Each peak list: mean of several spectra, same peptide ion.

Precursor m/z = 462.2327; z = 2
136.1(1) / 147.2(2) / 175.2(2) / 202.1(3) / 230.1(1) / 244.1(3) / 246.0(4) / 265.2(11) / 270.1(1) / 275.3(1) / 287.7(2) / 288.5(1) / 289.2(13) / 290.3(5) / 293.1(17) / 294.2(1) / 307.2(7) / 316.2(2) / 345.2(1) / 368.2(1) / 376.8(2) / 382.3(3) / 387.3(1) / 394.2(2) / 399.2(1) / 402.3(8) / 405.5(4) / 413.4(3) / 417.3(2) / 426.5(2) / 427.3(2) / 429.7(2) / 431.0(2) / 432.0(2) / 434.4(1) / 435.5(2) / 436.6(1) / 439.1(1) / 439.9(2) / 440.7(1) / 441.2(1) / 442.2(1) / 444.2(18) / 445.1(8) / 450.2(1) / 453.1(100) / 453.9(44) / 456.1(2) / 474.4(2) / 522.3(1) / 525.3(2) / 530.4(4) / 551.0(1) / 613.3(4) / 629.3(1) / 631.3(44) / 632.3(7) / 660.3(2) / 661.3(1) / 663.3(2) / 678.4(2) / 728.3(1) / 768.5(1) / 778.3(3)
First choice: YETQGVAR
Certainty: 99%
Alternative assignments: none
Modifications: none; Protein: ATP-dependent zinc metalloprotease YME1 homolog (SPCC965.04c, O59824); Position in protein: 93-100; Stretches of unproven order: Y1-E2, G5-V6, A7-R8
Explained peaks: parent-H2O(2+) 453.1 | y6 631.3 | b2 293.1 | a2 265.2 | y4 402.3 | y6 13C 632.3 | y5 530.4 | y6-H2O 613.3 | y2 246.0 | b3 394.2 | y6(2+) 316.2

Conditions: This sample is of Schizosaccharomyces pombe origin. Fragmentation = CID. Fragment m/z values are accurate only to about 0.5.